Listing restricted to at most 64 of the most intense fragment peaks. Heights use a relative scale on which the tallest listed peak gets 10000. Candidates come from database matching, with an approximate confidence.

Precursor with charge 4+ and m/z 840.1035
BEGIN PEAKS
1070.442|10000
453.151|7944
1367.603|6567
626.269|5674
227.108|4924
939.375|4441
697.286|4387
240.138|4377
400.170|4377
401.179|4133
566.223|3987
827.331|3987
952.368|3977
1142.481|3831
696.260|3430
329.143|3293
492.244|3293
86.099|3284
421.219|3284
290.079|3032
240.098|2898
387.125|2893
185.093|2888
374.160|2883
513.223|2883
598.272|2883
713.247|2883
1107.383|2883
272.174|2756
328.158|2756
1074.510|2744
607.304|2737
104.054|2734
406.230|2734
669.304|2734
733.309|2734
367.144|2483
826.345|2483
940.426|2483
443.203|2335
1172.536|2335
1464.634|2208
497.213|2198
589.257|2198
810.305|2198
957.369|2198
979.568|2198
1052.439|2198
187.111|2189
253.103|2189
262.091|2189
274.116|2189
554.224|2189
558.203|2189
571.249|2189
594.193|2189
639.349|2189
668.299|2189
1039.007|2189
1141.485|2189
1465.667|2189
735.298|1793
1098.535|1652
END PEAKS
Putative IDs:
- C[Carbamidomethyl]EYLMELMTPAAC[Carbamidomethyl]PEPPPEAPTEDDHDEL, 90%
Molecular formula: C142H213N33O53S4 | Calculated monoisotopic mass: 3356.3869 Da | Share of listed intensity explained: 31% | Bond coverage: 8 of 28 | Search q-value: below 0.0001 | Organism: Homo sapiens | Observed mass: 3356.385 Da | Residues whose order the peaks leave open: C1-E2, E6-M8, T9-P16, P17-E19, A20-D25, H26-L29
Peak labels:
- 513.223: y4
- 1141.485: y10
- 571.249: y10(2+)
- 1464.634: y13
- 290.079: b2
- 453.151: b3
- 566.223: b4
- 697.286: b5
- 1070.442: b8
- 1052.439: b8-18
- 262.091: a2
- 240.138: internal PAA
- 400.170: internal PAAC[Carbamidomethyl]
- 558.203: internal PTEDD
- 86.099: Imm-L/I
- 104.054: Imm-M

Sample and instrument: The biological material was derived from Homo sapiens. Conditions of this sample: strain: 585A1 induced pluripotent stem cell line; material: cells. The digest was prepared with trypsin. The mass spectrometer was TripleTOF 5600.